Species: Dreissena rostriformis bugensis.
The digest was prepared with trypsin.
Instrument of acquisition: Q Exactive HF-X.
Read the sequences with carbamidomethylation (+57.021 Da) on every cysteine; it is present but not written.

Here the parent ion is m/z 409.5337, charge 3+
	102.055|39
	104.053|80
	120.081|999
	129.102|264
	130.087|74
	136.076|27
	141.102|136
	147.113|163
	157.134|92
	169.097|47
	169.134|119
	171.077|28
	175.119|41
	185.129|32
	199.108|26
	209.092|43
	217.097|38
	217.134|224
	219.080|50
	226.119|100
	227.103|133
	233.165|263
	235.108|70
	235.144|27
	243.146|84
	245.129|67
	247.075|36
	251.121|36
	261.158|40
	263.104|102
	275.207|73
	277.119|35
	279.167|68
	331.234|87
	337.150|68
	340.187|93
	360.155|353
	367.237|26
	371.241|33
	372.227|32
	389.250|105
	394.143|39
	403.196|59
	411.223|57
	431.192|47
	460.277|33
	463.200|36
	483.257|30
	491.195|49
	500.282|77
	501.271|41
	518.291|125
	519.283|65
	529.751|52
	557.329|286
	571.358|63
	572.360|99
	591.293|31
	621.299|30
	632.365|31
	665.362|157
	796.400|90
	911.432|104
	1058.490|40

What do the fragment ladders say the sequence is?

Precursor m/z 409.5337 at 3+ works out to 1225.579 Da neutral mass.

Stepping through the y ions from the C-terminus, beginning from water plus a proton (19.018):
y1 147.113: +128.095 = K
y2 275.207: +128.094 = K
y3 389.250: +114.043 = N
y4 518.291: +129.041 = E
y5 665.362: +147.071 = F
y6 796.400: +131.038 = M
y7 911.432: +115.032 = D
y8 1058.490: +147.058 = F
MH+ minus the last y ion: 168.10 = perhaps A + P (order unknown)

b series, read from the N-terminus, starting from a proton (1.007):
b2 169.097: +168.090 = perhaps A + P (order unknown)
b4 431.192: +262.095 = perhaps D + F, or M + M (order unknown)

Putting the steps together: [gap 168.090]FDMFENKK. This is not a full sequence.

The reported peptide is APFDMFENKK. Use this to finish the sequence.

The gap of 168.090 is AP, calculated 168.090.
Peptide mass: 1225.580 Da (calculated).

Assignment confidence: near certain
Annotated peaks:
102.055,Imm-E
104.053,Imm-M
120.081,Imm-F
129.102,y1-H2O
130.087,y1-NH3
141.102,a2
147.113,y1
169.097,b2
217.134,int PF-CO
219.080,int DM-CO
235.108,int FD-CO
243.146,int NK
245.129,int PF
247.075,int DM
263.104,int FD
275.207,y2
277.119,int FE
360.155,int PFD
371.241,y3-H2O
372.227,y3-NH3
389.250,y3
394.143,int FDM
403.196,a4
431.192,b4
491.195,int PFDM
500.282,y4-H2O
501.271,y4-NH3
518.291,y4
529.751,y8^2
665.362,y5
796.400,y6
911.432,y7
1058.490,y8